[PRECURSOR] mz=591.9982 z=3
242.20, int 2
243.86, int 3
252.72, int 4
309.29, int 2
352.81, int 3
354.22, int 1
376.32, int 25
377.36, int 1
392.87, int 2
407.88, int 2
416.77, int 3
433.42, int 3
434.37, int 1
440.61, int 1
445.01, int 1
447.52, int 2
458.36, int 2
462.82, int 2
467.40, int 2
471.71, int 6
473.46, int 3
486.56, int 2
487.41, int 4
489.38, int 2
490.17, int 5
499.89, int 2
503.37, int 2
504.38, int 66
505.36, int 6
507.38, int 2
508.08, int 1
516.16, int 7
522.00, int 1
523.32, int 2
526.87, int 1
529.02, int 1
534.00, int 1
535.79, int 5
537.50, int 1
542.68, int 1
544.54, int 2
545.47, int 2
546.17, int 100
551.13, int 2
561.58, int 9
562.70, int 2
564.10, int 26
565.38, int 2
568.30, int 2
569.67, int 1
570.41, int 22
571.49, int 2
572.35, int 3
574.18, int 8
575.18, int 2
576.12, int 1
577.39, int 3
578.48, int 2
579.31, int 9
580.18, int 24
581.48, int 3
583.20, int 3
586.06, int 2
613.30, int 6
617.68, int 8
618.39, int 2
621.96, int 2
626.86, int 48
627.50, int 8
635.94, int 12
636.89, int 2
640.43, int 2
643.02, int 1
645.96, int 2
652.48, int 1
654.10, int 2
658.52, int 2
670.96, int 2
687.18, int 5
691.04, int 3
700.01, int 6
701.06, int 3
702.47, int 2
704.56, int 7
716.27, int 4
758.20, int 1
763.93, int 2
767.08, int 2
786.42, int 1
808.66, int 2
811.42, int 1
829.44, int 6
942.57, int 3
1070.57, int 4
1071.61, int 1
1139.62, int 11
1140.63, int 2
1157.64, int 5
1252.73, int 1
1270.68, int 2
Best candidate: QLELESELQSLQK[TMT6plex] - 99%
Modifications: a TMT 6/10/11-plex tag on K13
Elemental formula: C74[13C]4H133N18[15N]O27
Calculated monoisotopic mass: 1772.9723 Da
Matched intensity: 46%
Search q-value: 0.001
Protein match: Kinesin-like protein KIF15 (KIF15, Q9NS87)
Protein positions: 613-625
Order taken from the database: Q1-L2, E3-E5, S6-E7
Peak annotations:
ion	m/z
y2++	252.72
y3++	309.29
y4++	352.81
y1+	376.32
y1+ 13C	377.36
y5++	416.77
y6++	473.46
y2-NH3+	487.41
y2+	504.38
y2+ 13C	505.36
b9++	535.79
b10-H2O++	570.41
b10++	579.31
y8++	581.48
b5+	613.30
b11-H2O++	626.86
b11++	635.94
b12-H2O++	691.04
b12++	700.01
y4+	704.56
y11++	767.08
b7+	829.44
b8+	942.57
b9+	1070.57
b9+ 13C	1071.61
b10-H2O+	1139.62
b10-H2O+ 13C	1140.63
b10+	1157.64

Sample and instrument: Biological source: Homo sapiens. Cleavage enzyme: trypsin. Acquisition details: instrument Orbitrap Fusion Lumos, fragmentation CID. Low-resolution MS/MS; allow 0.5 m/z on fragment masses.